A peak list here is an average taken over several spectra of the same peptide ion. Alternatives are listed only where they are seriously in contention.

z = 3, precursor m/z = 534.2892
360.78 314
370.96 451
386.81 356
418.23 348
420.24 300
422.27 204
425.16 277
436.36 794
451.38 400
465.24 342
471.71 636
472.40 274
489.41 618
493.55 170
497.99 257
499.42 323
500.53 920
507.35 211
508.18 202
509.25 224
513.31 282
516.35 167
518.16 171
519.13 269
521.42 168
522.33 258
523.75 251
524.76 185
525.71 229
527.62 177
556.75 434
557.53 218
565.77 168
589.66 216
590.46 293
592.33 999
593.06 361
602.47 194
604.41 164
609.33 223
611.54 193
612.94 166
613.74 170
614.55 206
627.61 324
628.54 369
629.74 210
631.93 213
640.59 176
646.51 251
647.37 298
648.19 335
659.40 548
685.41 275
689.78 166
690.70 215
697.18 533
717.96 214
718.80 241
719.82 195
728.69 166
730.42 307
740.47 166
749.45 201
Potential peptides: {"[+304.2054]-HAGMAVAGLAADGR": 0.99}
Mods: an iTRAQ 8-plex tag on the N-terminus
Formula: C60[13C]7H113N22[15N]O20S
Intensity explained: 35%
Protein match: Proteasome subunit alpha type-3 (PAG1, O23715)
Location: 73-86
Taxon: Arabidopsis thaliana
Stretches of unproven order: H1-A2, M4-A5, A11-D12, G13-R14
Fragment matches: {"b5 2+": 386.81, "y4": 418.23, "b6 2+": 436.36, "b7 2+": 471.71, "y5": 489.41, "b8 2+": 500.53, "b2": 513.31, "y11 2+": 516.35, "b9 2+": 556.75, "b10 2+": 592.33, "y7": 659.40, "b12 2+": 685.41, "y8": 730.42}

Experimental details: The analysed material came from Arabidopsis thaliana. The spectra were recorded with CID fragmentation. Fragment tolerance: 0.5 m/z.